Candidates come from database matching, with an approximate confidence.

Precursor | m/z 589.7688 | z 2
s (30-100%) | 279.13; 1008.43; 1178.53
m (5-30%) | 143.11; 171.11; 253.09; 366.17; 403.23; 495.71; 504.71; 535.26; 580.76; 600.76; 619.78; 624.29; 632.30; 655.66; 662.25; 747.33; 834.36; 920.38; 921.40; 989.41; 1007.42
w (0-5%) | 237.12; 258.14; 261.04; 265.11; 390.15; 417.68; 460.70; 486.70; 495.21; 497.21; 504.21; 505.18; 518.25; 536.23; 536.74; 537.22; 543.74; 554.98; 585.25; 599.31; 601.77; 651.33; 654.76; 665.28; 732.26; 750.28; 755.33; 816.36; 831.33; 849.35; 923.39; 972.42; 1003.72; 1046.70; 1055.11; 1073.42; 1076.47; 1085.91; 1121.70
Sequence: GLSSSDNDLDR
How sure: secure, 99%
PTMs: none | Calculated monoisotopic mass: 1177.5211 Da | Precursor error: +1.6 ppm | Cleavages seen: 7 of 10 | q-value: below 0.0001
Fragment matches: 1178.53 is prec | 1008.43 is y9 | 921.40 is y8 | 834.36 is y7 | 504.71 is y9²⁺ | 580.76 is prec-H2O²⁺ | 747.33 is y6 | 632.30 is y5 | 495.71 is y9-H2O²⁺ | 171.11 is b2 | 403.23 is y3 | 258.14 is b3 | 518.25 is y4 | 417.68 is y7²⁺ | 816.36 is y7-H2O

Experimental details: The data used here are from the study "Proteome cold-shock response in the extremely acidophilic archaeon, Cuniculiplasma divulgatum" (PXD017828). Sample: Cuniculiplasma divulgatum. The sample: strain: S5 (JCM 30642T); material: cells; medium: modified DSMZ medium 88. Digestion protease: trypsin.